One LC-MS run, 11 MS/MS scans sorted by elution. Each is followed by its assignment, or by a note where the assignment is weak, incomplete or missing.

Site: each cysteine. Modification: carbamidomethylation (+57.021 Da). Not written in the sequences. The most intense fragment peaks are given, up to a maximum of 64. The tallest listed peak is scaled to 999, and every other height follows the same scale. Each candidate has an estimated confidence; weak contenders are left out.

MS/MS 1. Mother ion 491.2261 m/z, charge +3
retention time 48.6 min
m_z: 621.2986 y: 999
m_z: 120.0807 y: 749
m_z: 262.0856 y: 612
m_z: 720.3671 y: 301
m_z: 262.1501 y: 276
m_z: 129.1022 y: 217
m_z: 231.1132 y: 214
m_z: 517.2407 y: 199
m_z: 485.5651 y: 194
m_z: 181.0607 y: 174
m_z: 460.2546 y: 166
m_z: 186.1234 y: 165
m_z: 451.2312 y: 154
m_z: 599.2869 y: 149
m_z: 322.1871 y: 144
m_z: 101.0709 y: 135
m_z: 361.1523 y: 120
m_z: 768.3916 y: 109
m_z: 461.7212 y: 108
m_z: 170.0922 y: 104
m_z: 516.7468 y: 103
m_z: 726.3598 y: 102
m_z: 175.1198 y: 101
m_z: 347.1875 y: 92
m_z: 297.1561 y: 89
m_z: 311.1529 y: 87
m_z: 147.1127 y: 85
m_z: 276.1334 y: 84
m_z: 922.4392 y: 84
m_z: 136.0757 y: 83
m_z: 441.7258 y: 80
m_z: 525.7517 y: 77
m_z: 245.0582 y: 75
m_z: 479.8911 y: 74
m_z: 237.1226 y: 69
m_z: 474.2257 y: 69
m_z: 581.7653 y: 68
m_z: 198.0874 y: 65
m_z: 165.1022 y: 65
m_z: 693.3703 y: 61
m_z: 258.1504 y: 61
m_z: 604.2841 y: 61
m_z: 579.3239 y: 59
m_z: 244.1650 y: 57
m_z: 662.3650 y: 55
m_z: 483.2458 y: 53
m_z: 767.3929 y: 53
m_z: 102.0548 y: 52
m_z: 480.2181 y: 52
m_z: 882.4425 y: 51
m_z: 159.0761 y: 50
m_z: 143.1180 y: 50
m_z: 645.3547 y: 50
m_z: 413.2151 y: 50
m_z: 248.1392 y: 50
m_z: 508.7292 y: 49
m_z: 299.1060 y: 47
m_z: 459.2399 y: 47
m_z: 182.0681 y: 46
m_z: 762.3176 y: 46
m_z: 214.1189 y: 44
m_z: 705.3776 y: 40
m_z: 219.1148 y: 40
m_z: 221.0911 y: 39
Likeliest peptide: unknown

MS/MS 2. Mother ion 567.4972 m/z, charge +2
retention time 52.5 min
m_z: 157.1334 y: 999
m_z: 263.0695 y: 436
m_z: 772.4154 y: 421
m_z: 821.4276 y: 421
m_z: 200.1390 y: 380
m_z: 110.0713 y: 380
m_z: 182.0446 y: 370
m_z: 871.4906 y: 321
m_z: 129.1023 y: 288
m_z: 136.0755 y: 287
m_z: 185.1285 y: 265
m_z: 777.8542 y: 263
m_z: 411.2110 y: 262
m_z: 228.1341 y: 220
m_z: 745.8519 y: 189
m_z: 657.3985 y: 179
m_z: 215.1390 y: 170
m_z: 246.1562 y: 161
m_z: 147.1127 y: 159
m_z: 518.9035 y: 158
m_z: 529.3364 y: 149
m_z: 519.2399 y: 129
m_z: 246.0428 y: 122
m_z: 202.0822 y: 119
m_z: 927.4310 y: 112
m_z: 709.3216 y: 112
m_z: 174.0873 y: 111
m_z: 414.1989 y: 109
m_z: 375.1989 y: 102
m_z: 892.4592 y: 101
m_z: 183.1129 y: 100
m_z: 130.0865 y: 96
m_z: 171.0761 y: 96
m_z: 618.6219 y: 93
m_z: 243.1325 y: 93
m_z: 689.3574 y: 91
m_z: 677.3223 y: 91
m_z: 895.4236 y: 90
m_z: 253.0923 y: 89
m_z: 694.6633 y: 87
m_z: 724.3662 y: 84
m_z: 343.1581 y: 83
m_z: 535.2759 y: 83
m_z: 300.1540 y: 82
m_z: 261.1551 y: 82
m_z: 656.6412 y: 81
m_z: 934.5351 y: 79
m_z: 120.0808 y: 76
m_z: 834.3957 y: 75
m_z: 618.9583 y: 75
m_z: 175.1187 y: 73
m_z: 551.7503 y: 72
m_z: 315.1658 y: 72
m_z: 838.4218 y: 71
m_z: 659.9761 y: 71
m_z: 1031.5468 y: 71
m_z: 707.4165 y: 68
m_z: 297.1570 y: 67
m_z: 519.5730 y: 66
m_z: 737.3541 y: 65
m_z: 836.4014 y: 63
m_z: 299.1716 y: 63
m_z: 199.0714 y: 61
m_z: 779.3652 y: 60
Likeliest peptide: unidentified

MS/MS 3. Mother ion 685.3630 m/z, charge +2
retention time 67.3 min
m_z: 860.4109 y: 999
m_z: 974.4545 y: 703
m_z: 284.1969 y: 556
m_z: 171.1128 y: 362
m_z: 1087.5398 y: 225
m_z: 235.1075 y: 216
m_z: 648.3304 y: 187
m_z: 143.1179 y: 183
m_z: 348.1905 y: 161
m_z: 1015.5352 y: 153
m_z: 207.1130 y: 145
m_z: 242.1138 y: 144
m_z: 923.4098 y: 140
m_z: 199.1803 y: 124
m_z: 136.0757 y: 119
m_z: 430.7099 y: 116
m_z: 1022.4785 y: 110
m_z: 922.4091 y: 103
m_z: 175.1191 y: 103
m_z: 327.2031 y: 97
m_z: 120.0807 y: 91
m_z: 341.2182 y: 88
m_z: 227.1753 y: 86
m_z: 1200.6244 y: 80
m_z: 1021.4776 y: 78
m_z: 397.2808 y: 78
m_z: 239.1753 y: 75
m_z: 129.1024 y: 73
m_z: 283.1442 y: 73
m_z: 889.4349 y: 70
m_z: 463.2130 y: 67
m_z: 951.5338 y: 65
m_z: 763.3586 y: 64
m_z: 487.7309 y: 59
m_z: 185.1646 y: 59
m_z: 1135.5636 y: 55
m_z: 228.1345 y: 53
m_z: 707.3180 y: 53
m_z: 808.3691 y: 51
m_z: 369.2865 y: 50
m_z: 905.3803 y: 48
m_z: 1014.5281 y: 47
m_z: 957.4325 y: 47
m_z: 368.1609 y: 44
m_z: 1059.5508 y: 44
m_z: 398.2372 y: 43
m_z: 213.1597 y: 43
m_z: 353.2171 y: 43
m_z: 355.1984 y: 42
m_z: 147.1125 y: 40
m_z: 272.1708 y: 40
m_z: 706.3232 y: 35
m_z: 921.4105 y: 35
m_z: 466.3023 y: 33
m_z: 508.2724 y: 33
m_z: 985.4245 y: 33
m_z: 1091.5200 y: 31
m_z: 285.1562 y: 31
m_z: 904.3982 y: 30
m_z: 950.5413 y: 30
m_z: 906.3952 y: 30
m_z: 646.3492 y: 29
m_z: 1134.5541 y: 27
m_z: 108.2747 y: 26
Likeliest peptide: no confident match
Seems to contain ions of: AVLINPDGSLTDR, 2+, precursor 685.87. Ions: 171.11 [b2]; 175.12 [y1]; 284.20 [b3]; 397.28 [b4]; 648.33 [y6]; 763.36 [y7]; 860.41 [y8]; 974.45 [y9]; 1087.54 [y10]; 1200.62 [y11]

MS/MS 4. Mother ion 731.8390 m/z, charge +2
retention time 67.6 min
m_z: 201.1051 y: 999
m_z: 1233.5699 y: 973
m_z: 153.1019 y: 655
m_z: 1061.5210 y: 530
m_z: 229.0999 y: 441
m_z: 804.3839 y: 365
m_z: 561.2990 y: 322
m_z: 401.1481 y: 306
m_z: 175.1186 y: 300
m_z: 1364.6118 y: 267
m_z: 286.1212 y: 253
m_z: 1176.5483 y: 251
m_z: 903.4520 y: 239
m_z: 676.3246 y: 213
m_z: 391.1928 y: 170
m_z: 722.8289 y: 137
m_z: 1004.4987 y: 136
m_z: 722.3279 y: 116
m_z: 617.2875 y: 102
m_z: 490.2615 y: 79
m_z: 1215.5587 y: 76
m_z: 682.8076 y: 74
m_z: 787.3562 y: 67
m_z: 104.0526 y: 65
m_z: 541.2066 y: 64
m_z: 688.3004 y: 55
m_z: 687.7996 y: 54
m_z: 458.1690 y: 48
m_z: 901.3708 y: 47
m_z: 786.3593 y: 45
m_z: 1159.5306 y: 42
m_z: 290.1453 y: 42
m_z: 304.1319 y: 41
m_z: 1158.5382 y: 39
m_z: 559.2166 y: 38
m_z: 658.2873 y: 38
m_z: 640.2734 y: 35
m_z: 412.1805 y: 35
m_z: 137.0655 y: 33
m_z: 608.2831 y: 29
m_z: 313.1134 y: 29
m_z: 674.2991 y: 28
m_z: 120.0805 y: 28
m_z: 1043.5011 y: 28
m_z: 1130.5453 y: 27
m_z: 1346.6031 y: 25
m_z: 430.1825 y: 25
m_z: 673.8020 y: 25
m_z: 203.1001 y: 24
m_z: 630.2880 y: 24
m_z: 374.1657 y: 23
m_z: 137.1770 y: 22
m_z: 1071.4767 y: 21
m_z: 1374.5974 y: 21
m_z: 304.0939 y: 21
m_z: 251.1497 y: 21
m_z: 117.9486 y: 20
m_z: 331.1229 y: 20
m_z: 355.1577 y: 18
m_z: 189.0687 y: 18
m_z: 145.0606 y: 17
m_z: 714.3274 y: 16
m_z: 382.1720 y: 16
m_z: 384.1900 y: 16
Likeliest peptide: unknown

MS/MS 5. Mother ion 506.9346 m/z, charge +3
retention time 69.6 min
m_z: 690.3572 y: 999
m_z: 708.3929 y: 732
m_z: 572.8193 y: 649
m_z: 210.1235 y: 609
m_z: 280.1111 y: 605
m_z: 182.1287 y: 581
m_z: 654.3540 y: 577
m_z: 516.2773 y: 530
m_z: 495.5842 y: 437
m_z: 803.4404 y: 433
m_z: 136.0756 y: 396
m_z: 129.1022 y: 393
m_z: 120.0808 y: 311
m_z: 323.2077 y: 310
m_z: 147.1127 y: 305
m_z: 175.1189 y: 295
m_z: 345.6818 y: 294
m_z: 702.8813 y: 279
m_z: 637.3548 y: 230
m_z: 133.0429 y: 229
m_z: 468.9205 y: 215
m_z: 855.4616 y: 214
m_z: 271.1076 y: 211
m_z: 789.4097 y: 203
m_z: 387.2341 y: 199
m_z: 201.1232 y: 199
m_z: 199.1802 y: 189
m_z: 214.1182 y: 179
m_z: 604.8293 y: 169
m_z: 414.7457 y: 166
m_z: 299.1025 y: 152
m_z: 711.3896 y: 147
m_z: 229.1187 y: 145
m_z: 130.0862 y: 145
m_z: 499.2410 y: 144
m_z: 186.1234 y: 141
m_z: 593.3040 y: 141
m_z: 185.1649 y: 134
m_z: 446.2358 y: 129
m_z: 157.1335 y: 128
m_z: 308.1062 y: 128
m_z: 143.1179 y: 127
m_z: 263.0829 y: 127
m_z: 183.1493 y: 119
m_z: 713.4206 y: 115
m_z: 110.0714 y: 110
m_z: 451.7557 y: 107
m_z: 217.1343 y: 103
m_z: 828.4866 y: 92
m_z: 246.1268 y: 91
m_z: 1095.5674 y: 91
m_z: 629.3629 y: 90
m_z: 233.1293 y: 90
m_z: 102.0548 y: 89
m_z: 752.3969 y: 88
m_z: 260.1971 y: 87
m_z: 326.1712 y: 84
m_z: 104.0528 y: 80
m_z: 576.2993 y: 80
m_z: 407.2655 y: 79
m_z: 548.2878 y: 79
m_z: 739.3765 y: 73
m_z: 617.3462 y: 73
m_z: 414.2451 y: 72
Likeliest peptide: NPYIEEIRELSR, 0.99
Calculated monoisotopic mass: 1517.7838 Da
Bonds covered: 7 of 11
Assigned peaks: 572.82 [y9 2+]; 654.35 [y10 2+]; 516.28 [y8 2+]; 136.08 [Y immonium]; 175.12 [y1]; 702.88 [y11 2+]; 468.92 [y11 3+]; 387.23 [y6 2+]; 451.76 [y7 2+]; 102.05 [E immonium]

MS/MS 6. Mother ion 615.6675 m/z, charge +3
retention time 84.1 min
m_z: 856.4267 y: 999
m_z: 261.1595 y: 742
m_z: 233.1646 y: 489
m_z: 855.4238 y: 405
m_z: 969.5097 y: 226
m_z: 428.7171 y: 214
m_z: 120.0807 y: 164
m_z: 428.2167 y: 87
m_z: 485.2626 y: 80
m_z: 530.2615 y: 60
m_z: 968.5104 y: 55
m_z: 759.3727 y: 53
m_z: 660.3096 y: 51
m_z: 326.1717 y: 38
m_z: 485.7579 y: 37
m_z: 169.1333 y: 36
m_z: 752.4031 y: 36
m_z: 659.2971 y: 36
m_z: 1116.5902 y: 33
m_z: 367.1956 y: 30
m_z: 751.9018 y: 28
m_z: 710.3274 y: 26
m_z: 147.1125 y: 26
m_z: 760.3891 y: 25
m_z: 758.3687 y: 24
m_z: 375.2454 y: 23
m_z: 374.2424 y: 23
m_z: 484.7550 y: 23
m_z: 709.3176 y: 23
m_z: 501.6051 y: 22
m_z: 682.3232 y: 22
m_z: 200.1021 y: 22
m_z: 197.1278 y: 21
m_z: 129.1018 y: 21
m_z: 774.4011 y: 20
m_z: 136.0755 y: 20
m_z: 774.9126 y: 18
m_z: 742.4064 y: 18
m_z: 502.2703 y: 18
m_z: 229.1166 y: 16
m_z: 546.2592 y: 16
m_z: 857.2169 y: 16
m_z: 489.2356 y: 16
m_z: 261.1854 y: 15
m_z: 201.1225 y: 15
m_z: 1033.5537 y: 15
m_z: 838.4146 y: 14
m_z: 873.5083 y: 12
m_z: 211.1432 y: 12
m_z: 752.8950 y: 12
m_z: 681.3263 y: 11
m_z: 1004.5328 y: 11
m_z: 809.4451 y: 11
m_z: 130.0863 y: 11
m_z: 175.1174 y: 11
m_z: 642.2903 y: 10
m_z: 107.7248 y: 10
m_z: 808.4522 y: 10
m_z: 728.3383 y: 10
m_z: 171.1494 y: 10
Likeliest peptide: not identified
Seems to contain ions of: LFIPVEYGYK, 2+, precursor 614.83. Ions: 147.11 [y1]; 261.16 [b2]; 367.20 [y3]; 374.24 [b3]; 530.26 [y4]; 758.37 [y6]; 855.42 [y7]; 968.51 [y8]

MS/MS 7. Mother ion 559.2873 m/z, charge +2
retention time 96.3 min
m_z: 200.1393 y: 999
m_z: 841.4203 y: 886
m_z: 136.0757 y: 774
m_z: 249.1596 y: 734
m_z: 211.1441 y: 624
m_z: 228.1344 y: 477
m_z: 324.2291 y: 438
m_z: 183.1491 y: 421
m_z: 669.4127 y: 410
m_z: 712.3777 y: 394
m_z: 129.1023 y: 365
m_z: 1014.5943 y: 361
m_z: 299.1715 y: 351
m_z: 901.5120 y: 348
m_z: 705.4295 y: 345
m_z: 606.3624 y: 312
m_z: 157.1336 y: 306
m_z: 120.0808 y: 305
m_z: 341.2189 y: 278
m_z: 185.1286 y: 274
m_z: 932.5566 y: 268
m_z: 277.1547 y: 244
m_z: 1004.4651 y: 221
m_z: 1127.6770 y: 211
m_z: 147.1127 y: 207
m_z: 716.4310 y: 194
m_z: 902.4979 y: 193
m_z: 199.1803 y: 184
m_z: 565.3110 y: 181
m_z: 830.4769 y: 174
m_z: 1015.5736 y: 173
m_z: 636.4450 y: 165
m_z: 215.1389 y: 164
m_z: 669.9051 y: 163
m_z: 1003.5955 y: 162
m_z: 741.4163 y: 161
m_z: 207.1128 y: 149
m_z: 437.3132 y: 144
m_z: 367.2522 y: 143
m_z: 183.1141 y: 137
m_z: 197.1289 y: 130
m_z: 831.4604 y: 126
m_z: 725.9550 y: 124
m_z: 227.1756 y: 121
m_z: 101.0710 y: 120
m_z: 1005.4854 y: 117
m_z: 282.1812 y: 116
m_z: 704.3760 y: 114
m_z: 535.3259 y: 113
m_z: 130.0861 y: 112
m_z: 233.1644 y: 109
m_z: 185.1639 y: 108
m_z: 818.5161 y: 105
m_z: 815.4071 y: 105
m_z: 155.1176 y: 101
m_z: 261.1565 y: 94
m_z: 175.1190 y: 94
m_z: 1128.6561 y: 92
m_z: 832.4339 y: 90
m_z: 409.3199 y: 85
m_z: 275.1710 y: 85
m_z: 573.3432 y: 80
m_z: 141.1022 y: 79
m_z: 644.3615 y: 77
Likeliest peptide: LYEFYQVR, 0.85
Calculated monoisotopic mass: 1116.5604 Da
Bonds covered: 4 of 7
Assigned peaks: 841.42 [y6]; 136.08 [Y immonium]; 249.16 [a2]; 712.38 [y5]; 120.08 [F immonium]; 277.15 [b2]; 565.31 [y4]; 101.07 [Q immonium]; 175.12 [y1]
Likely co-fragmented peptide: IANLVAFLQK, 2+, precursor 558.84. Ions: 147.11 [y1]; 185.13 [b2]; 275.17 [y2]; 299.17 [b3]; 535.33 [y4]; 606.36 [y5]; 705.43 [y6]; 818.52 [y7]; 932.56 [y8]; 1003.60 [y9]

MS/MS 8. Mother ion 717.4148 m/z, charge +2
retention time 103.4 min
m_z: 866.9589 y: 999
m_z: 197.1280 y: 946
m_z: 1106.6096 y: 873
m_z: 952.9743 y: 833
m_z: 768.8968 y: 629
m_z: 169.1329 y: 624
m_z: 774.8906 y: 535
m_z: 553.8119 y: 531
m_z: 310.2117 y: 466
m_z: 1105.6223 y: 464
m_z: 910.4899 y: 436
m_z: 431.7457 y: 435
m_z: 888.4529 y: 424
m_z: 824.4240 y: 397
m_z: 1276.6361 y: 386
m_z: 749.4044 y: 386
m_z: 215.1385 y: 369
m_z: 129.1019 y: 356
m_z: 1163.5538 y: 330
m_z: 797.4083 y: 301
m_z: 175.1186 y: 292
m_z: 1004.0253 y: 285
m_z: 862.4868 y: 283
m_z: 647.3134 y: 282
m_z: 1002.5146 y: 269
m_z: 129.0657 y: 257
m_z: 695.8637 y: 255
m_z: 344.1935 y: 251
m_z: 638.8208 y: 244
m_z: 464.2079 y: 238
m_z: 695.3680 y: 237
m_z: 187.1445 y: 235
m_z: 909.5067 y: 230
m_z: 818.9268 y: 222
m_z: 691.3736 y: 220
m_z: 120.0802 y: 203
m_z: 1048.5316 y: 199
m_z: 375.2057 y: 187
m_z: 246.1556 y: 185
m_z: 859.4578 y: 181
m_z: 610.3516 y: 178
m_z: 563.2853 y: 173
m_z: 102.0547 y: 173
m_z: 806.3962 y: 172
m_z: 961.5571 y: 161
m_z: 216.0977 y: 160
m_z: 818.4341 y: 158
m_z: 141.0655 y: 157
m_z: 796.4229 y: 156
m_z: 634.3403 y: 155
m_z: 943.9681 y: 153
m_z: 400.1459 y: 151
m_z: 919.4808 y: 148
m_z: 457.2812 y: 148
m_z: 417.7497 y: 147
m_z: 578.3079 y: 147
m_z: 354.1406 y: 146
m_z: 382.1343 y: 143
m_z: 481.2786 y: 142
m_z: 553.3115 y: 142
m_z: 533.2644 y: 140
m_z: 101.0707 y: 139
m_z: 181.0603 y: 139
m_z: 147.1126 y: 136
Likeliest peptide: TLIARGYQAVSVR, 0.35
Assigned peaks: 197.13 [b2-H2O]; 1106.61 [y10]; 553.81 [y10 2+]; 310.21 [b3-H2O]; 215.14 [b2]; 175.12 [y1]; 344.19 [y3-NH3]; 187.14 [a2]; 610.35 [y11 2+]; 101.07 [Q immonium]
Likely co-fragmented peptide: AGSSNPVFILDEIDKVSSDR, 3+, precursor 717.03. Ions: 129.07 [b2]; 216.10 [b3]; 464.21 [y4]; 691.37 [y6]; 919.48 [y8]; 1048.53 [y9]; 1163.55 [y10]; 1276.64 [y11]

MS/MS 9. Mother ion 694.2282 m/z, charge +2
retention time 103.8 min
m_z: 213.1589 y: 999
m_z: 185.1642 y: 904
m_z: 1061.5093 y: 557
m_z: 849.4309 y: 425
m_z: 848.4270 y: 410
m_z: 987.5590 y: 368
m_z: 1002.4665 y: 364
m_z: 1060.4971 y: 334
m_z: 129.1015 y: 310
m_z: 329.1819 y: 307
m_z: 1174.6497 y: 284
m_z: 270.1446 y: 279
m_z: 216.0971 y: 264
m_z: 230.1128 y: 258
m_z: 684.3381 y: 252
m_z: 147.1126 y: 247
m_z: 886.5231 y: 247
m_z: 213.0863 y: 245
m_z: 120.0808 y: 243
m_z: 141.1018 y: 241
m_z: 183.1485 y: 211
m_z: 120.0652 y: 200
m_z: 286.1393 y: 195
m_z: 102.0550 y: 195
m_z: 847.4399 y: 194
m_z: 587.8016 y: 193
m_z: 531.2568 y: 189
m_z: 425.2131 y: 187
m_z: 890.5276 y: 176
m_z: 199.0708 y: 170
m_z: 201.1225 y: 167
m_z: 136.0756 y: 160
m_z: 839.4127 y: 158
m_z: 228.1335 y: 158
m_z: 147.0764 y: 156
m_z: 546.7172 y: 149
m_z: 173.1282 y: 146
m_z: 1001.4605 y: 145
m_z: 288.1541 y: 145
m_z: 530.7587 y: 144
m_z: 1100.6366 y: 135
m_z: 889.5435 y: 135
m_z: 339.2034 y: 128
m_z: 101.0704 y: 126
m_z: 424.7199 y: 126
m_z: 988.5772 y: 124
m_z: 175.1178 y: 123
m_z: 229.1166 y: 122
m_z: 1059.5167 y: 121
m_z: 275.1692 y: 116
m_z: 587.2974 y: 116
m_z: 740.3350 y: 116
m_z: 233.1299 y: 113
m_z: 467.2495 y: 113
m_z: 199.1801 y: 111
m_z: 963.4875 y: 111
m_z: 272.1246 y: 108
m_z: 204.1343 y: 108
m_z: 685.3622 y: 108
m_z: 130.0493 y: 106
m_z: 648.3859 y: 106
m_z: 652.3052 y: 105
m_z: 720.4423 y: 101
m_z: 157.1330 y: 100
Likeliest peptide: no reliable match

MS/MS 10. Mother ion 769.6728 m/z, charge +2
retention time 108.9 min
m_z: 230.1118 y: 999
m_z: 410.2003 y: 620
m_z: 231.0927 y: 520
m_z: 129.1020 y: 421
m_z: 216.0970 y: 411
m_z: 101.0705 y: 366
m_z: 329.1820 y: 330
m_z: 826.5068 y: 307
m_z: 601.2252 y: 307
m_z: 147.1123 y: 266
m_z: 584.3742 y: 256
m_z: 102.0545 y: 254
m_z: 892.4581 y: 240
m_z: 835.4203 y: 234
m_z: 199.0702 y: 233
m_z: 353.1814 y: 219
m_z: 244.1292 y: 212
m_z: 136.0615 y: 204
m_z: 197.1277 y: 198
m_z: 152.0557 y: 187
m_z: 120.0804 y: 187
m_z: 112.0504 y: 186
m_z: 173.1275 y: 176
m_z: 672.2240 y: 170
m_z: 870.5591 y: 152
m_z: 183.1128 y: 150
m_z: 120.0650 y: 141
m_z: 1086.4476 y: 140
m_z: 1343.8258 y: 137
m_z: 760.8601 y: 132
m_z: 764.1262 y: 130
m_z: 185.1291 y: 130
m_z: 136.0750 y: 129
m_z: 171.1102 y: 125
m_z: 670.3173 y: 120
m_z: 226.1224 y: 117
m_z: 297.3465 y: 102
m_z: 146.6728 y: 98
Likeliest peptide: not identified

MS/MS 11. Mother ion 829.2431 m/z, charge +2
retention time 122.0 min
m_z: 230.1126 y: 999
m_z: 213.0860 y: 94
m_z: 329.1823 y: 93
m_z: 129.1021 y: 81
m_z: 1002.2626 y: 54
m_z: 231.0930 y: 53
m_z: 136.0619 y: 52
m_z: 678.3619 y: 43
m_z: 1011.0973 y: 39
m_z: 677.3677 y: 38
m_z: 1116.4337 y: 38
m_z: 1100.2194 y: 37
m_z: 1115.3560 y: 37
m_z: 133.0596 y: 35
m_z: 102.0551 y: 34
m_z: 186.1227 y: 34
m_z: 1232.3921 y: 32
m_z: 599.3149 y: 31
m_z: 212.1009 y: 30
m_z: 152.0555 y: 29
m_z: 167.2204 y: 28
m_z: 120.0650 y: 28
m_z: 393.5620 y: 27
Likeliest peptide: no peptide assigned

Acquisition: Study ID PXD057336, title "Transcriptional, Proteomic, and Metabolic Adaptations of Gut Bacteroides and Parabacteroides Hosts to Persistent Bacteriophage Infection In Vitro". The proteins were cleaved with trypsin. Fragmentation was carried out by HCD, with Orbitrap Exploris 480 as the instrument.